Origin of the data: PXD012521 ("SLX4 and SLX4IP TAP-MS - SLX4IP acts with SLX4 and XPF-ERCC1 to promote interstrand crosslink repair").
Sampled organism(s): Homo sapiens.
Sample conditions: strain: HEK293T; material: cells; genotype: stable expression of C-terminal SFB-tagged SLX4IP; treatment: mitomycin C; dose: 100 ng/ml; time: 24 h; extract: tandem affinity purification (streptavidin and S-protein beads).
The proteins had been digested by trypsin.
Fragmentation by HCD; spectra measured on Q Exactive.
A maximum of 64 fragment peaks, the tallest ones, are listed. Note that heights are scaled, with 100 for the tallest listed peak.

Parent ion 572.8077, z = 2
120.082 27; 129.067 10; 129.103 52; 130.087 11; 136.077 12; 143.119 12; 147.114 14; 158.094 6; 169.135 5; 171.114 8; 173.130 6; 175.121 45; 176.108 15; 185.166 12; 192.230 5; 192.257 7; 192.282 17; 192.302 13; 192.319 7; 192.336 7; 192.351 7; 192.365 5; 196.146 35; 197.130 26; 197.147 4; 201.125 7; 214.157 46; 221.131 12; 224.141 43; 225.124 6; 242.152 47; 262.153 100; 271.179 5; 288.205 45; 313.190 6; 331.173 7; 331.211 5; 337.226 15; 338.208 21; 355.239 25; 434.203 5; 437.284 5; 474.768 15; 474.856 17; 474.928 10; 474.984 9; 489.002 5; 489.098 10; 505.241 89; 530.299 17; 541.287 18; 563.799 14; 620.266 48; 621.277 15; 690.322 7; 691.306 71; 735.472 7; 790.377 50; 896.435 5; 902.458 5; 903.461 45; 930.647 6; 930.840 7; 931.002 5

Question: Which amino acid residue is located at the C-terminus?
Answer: It is arginine (R).

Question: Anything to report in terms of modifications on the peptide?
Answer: Yes. To report: deamidation on N6.

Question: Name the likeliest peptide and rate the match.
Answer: {"QLIVAN[+0.9840]AGDSR": "99%"}

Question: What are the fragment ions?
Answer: 175.121 (y1+); 262.153 (y2+); 434.203 (y4+); 505.241 (y5+); 620.266 (y6+); 691.306 (y7+); 790.377 (y8+); 903.461 (y9+); 242.152 (b2+); 355.239 (b3+); 158.094 (y1-NH3+); 224.141 (b2-H2O+); 225.124 (b2-NH3+); 337.226 (b3-H2O+); 338.208 (b3-NH3+); 437.284 (b4-NH3+); 214.157 (a2+); 563.799 (prec-H2O++); 129.067 (internal AG); 143.119 (internal VA-CO); 171.114 (internal VA)